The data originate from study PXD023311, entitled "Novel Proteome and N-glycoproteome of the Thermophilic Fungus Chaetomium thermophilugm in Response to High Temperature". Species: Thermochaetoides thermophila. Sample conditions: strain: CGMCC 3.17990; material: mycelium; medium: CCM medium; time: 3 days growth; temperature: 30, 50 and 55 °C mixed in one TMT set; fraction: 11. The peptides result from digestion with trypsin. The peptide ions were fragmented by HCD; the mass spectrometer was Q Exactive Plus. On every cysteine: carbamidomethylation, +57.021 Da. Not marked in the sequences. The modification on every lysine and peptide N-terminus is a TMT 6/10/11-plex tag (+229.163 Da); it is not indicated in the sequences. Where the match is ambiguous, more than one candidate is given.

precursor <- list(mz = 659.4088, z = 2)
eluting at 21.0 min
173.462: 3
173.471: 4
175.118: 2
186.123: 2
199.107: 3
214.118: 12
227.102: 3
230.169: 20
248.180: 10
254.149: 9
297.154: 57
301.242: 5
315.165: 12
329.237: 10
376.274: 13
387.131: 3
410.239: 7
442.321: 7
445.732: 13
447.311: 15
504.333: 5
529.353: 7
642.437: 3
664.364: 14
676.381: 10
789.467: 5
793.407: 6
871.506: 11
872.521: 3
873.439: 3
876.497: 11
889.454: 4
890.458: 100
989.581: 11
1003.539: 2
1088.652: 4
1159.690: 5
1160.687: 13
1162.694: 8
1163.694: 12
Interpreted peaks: 376.274 is y1, 447.311 is y2, 676.381 is y5, 789.467 is y6, 876.497 is y7, 989.581 is y8, 329.237 is b1, 442.321 is b2, 529.353 is b3, 642.437 is b4, 871.506 is b7, 301.242 is a1, 315.165 is int(SIGG), 230.169 is tag ion
Putative peptide: VLSIGGDAK
Match confidence: 99%
Mods: only the fixed ones | Monoisotopic mass: 1316.8069 Da | Share of listed intensity explained: 31% | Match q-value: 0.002 | From protein: Elongation factor 1-alpha (CTHT_0042620, G0SAK6) | Location: 154-162 | Species: Chaetomium thermophilum | Neutral mass: 1316.803 Da | Residues the ladder does not order: G5-D7